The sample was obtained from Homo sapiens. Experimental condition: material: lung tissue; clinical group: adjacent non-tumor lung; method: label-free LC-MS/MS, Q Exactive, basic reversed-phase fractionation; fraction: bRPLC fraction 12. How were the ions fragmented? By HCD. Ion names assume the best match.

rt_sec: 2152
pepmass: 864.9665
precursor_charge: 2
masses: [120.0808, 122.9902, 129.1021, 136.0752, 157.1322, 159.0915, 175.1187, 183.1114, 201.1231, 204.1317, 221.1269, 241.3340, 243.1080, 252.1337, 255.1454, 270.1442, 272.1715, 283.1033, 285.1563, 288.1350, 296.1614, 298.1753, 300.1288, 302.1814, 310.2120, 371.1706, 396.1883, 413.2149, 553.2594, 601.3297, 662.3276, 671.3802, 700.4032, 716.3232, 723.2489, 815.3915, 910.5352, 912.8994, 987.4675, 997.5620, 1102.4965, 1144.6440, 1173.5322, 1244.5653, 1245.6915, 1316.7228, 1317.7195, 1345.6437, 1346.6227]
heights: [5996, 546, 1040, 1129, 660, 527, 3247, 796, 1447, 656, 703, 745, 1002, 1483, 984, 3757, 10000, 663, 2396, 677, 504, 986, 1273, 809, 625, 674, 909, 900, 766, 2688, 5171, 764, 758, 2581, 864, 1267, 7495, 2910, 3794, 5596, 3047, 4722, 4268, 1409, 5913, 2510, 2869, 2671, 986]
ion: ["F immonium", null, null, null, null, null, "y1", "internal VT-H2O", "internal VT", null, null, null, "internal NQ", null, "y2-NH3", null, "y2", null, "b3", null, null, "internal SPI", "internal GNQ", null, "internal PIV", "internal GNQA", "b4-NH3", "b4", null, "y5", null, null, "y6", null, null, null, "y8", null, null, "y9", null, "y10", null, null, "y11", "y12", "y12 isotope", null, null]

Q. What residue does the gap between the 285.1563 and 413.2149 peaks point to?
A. gap=128.0586; residue=glutamine (Q); residue mass=128.0586

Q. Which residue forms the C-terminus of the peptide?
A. That is arginine (R).

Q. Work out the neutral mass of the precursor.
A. By the relation M = (m/z − 1.00728) × 2, M is 1727.918 Da.

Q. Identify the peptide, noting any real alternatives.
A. LGNQATFSPIVTVEPR (99%)

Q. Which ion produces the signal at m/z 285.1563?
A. Ion: b3. m/z: 285.1563. Corresponds to the first 3 residues (LGN), charge 1+.

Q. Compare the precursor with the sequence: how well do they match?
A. From the calculated m/z, 864.9676, an error of -1.3 ppm follows.

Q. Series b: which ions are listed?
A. b3 and b4.